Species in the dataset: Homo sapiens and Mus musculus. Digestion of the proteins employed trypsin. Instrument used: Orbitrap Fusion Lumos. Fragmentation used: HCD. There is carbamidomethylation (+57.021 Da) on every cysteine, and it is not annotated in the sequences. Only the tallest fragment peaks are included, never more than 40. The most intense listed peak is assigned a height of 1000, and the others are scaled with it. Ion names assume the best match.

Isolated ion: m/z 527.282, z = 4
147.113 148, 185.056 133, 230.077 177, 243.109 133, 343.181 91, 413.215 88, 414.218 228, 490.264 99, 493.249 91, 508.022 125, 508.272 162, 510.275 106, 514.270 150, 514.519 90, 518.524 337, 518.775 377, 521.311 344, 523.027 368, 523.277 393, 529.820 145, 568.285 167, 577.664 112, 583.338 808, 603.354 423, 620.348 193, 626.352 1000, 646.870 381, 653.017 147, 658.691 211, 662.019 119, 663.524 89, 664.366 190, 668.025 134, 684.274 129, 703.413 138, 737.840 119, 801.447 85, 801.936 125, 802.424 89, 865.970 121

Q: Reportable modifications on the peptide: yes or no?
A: No modifications to list.

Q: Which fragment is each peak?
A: 147.113 (y1 +K), 529.820 (y9^2), 603.354 (y10^2 +F), 646.870 (y11^2 +S), 703.413 (y12^2 +L), 521.311 (y13^3 +R), 583.338 (y14^3 +W), 626.352 (y15^3 +E), 664.366 (y16^3 +N), 230.077 (b2 +DN), 684.274 (b5-17), 737.840 (b12-17^2), 523.027 (p-17^4), 523.277 (p-17^4+i)

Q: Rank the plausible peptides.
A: DNEWRLSFARSEVQLKK
Reliability: confident, 99%
Also possible: nothing close

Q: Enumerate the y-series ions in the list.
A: y1, y9, y10, y11, y12, y13, y14, y15 and y16.